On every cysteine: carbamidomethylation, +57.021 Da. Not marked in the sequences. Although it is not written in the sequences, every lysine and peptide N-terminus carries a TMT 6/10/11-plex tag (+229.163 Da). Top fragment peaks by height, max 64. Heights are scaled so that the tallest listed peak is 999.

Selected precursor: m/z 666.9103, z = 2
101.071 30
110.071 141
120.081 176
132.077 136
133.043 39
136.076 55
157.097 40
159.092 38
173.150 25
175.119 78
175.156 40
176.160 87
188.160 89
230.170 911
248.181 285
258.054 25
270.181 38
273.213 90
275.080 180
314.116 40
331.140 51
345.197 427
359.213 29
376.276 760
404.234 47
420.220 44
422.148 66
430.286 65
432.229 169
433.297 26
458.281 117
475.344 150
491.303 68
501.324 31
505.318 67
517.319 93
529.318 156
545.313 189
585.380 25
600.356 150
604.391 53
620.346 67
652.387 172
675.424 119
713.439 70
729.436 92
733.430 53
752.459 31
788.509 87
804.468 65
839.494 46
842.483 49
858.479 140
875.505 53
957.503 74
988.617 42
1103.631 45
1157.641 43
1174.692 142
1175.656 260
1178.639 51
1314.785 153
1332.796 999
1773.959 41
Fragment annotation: 376.276 y1 +K; 475.344 y2 +V; 604.391 y3 +E; 675.424 y4 +A; 788.509 y5 +I; 988.617 y7 +SI; 345.197 b1 +D; 432.229 b2 +S; 545.313 b3 +I; 729.436 b5 +IA; 858.479 b6 +E; 404.234 a2; 517.319 a3; 230.170 intact tag
Best candidate: DSIIAEVK [0.99]
Formula: C54[13C]8H107N11[15N]2O18
Precursor error: -0.4 ppm
Share of listed intensity explained: 40%
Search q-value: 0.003
Termini: one end was not made by the enzyme
Order not shown by the fragments: none

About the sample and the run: Source organism: Homo sapiens. Sample details: material: esophageal biopsy; multiplexed: Barrett's esophagus, paired adjacent normal and non-Barrett's control biopsies. Peptides were generated by digestion with trypsin. Note that the instrument was Q Exactive HF-X. Peaks come from MaxQuant's processed lists, in which most multiply charged fragments are given as 1+.